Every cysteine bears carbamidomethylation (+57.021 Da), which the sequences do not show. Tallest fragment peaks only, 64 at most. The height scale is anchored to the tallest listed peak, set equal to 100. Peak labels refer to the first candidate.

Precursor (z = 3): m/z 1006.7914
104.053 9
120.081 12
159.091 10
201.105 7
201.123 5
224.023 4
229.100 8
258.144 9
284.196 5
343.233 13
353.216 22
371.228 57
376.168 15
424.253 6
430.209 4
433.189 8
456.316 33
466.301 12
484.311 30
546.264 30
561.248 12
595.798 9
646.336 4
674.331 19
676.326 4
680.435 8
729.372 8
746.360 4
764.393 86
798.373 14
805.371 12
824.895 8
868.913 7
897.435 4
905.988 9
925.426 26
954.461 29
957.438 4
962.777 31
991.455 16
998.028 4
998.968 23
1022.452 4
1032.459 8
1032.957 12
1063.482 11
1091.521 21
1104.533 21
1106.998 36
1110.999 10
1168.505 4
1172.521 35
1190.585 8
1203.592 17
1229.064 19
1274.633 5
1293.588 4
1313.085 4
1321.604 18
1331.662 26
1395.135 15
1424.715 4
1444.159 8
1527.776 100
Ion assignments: 104.053 immonium M | 120.081 immonium F | 159.091 immonium W | 201.105 a2 | 229.100 b2 | 376.168 b3 | 430.209 PFGQ internal | 433.189 b4 | 546.264 y11++ | 561.248 b5 | 595.798 y12++ | 646.336 a6 | 674.331 b6 | 798.373 y8 | 805.371 b7 | 824.895 y17++ | 897.435 y9 | 925.426 y20++ | 954.461 y10 | 962.777 y29+++ | 998.968 y21++ | 1032.459 b20++ | 1032.957 b20++ M+1 | 1063.482 y22++ | 1091.521 y11 | 1106.998 y23++ | 1168.505 b10 | 1172.521 y24++ | 1190.585 y12 | 1229.064 y25++ | 1313.085 y27-NH3++ | 1321.604 y27++ | 1395.135 y28++
Peptide: MPFGQLMSEFGGSGTGGWVHGVSFSASGSR as its M+1 isotope (highly likely, 90%)
Modified residues: none; Bonds covered: 16 of 29

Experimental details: Organism of origin: Homo sapiens. Experimental condition: material: cells; strain: 143B.TK- and its rho0 derivative (mixed); method: SILAC labelling, Q Exactive; silac mix: rho0 cells versus parental 143B.TK- cells; fraction: pH 11. Peptides were produced with trypsin as the protease. These are HCD spectra.